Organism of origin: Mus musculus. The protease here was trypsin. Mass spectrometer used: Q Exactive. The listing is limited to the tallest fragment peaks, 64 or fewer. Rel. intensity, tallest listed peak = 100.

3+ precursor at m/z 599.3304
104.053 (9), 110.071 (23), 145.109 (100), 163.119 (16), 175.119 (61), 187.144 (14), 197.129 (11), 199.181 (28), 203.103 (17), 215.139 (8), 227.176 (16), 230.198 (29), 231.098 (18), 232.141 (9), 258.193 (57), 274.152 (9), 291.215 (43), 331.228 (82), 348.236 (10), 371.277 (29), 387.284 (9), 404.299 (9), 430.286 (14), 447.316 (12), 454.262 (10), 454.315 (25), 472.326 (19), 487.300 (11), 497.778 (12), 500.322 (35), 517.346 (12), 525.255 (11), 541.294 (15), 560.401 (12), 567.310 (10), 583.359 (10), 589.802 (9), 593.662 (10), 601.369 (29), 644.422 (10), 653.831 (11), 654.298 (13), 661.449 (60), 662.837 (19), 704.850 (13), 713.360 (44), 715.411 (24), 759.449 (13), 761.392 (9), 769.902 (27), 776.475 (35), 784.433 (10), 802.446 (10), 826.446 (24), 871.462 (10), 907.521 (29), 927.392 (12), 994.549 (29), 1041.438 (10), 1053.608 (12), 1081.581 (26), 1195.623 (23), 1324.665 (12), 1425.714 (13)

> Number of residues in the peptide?
13 residues long.

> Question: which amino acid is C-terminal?
Arginine (R).

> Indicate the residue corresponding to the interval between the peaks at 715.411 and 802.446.
Delta = 87.035; match: serine (S) (residue mass 87.032).

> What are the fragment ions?
imm M 104.053, whole tag 145.109, y(1) 175.119, internal LT-CO 187.144, internal LT-H2O 197.129, internal TE-CO 203.103, internal LT 215.139, a(1) 230.198, internal TE 231.098, b(1) 258.193, y(4)^2 331.228, b(2) 371.277, y(2)-NH3 430.286, y(2) 447.316, y(6)^2 454.262, b(3)-H2O 454.315, b(3) 472.326, y(7)^2 497.778, y(8)^2 541.294, y(3) 560.401, b(4)-H2O 583.359, y(9)-NH3^2 589.802, prec-NH3^3 593.662, b(4) 601.369, y(4)-NH3 644.422, y(10)-H2O^2 653.831, y(4) 661.449, y(10)^2 662.837, y(11)-NH3^2 704.850, y(11)^2 713.360, b(5) 715.411, y(5)-NH3 759.449, y(12)-NH3^2 761.392, y(12)^2 769.902, y(5) 776.475, b(6)-H2O 784.433, b(6) 802.446, b(7)-H2O 871.462, y(6) 907.521, y(7) 994.549, y(8) 1081.581, y(9) 1195.623, y(10) 1324.665, y(11) 1425.714

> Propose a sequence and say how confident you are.
(+144.10)-LLTENSSMDTLK(+144.10)R
Reliability: high
Other possibilities: n/a

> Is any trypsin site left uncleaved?
1 left uncut: after K12.

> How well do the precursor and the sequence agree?
The calculated m/z is 599.3324, so the error is -3.3 ppm.